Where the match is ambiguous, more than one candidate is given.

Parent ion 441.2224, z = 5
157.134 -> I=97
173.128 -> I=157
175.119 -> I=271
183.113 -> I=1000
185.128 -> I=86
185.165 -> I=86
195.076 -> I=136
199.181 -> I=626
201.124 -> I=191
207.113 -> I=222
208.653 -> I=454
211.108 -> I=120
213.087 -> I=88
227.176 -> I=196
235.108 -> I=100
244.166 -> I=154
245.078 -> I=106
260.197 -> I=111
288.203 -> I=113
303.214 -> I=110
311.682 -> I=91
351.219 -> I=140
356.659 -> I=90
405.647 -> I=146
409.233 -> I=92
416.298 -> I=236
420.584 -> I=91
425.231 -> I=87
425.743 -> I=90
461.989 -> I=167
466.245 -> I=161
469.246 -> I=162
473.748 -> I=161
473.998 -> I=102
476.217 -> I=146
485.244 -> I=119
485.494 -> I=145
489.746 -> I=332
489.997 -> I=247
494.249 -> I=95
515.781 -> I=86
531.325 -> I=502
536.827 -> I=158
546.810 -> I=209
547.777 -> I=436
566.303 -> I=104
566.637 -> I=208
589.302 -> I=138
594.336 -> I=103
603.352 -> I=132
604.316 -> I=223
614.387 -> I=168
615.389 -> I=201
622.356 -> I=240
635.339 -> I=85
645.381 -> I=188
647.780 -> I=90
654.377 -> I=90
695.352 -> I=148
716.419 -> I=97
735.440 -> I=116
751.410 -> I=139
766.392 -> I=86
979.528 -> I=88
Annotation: {"y2": 303.214, "y3": 416.298, "y3++": 208.653, "y4": 531.325, "y6++": 351.219, "y8++": 466.245, "y9++": 515.781, "y10++": 566.303, "y15+++": 566.637, "b2-H2O": 211.108, "a2": 201.124}
Putative IDs:
  EVEM[+15.9949]GPFKHTVDDGLDIRK, probability 0.90
Modifications: oxidation on M4
Chemical formula: C95H152N26O32S
Monoisotopic mass: 2201.0787 Da
Protein: Cullin-associated NEDD8-dissociated protein 1 (Cand1, Q9VKY2)
Protein positions: 1081-1099
Measured neutral mass: 2201.076 Da

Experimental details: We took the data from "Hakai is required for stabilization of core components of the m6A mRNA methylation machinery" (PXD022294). Organism: Drosophila melanogaster. Sample details: strain: S2R+; material: cells; genotype: control knockdown (lacZ dsRNA). The digesting enzyme was trypsin. Setup: Q Exactive Plus, HCD.